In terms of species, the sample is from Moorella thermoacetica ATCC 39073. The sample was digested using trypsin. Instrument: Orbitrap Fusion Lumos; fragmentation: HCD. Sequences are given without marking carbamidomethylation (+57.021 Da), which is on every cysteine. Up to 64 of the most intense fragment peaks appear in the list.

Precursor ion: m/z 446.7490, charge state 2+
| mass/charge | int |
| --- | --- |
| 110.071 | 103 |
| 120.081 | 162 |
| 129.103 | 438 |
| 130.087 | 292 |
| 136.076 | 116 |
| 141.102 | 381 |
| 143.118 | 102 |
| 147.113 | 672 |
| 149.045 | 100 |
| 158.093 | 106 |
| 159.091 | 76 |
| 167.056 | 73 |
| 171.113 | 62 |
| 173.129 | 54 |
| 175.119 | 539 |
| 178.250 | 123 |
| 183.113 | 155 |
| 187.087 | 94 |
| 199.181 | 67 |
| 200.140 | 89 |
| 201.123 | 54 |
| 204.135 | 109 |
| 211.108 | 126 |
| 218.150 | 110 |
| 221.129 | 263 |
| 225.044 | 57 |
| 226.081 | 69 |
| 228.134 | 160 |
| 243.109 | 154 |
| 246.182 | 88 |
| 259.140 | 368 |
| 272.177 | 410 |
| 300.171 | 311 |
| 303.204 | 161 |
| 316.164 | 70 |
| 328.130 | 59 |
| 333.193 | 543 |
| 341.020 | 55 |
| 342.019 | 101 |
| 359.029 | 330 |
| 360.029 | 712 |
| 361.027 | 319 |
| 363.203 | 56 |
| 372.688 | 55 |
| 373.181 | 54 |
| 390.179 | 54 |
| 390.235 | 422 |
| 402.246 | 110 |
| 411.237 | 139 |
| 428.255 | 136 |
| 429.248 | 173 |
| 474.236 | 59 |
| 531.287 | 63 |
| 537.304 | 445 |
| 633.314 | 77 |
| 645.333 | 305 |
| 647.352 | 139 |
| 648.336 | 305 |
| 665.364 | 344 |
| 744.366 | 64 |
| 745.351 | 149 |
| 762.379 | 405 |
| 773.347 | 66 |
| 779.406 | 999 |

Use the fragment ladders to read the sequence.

At charge 2+, a precursor m/z of 446.7490 gives a neutral mass of 891.483 Da.

Series: y; read from: C-terminus; start: water plus a proton (19.018):
y1 147.113: +128.095 = K
y2 246.182: +99.069 = V
y3 303.204: +57.022 = G
y4 390.235: +87.031 = S
y5 537.304: +147.069 = F
y6 665.364: +128.060 = Q
y7 779.406: +114.042 = N
Final y -> MH+: 113.08 = L/I

This spectrum was matched to INQFSGVK, which has a computed mass of 891.481 Da. The steps do not tell L from I, so the letters chosen there are not shown by the ladders.

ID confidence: 99%
Annotated peaks: y(1) at 147.113, y(2) at 246.182, y(3) at 303.204, y(4) at 390.235, y(5) at 537.304, y(6) at 665.364, y(7) at 779.406, b(2) at 228.134, y(1)-H2O at 129.103, y(1)-NH3 at 130.087, y(6)-H2O at 647.352, y(6)-NH3 at 648.336, y(7)-NH3 at 762.379, b(2)-NH3 at 211.108, a(2) at 200.140, int NQF at 390.179, immonium F at 120.081